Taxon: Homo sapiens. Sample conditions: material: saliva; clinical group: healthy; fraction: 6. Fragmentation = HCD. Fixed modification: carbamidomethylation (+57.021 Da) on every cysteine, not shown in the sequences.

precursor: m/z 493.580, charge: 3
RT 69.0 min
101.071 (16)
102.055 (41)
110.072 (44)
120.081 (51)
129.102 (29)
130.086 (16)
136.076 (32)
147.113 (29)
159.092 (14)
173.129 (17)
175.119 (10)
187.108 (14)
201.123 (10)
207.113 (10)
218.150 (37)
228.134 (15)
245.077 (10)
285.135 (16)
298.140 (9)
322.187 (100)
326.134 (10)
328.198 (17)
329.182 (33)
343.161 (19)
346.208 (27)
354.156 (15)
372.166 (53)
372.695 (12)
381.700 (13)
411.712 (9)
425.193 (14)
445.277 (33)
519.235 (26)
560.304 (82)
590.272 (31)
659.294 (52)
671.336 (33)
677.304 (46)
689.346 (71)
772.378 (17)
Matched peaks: 147.11 (y1 +K); 218.15 (y2 +A); 346.21 (y3 +Q); 445.28 (y4 +V); 560.30 (y5 +D); 689.35 (y6 +E); 372.17 (b3 +SFH); 519.24 (b4 +F); 590.27 (b5 +A); 677.30 (b6 +S); 129.10 (y1-H2O); 130.09 (y1-NH3); 201.12 (y2-NH3); 328.20 (y3-H2O); 329.18 (y3-NH3); 671.34 (y6-H2O); 354.16 (b3-H2O); 659.29 (b6-H2O); 772.38 (b7-H2O); 207.11 (a2); 228.13 (int(VQ)); 245.08 (int(ED)); 285.14 (int(FH)); 343.16 (int(DVQ)); 101.07 (Q immonium); 102.06 (E immonium); 110.07 (H immonium); 120.08 (F immonium)
Leading candidate: SFHFASLEDVQAK
ID confidence: 0.99
Modifications: none
Theoretical neutral mass: 1477.7201 Da
Explained intensity: 78%
Source protein: Serpin B3 (SERPINB3, P29508)
Residues: 218-230
Organism: Homo sapiens
Residues whose order the peaks leave open: S1-H3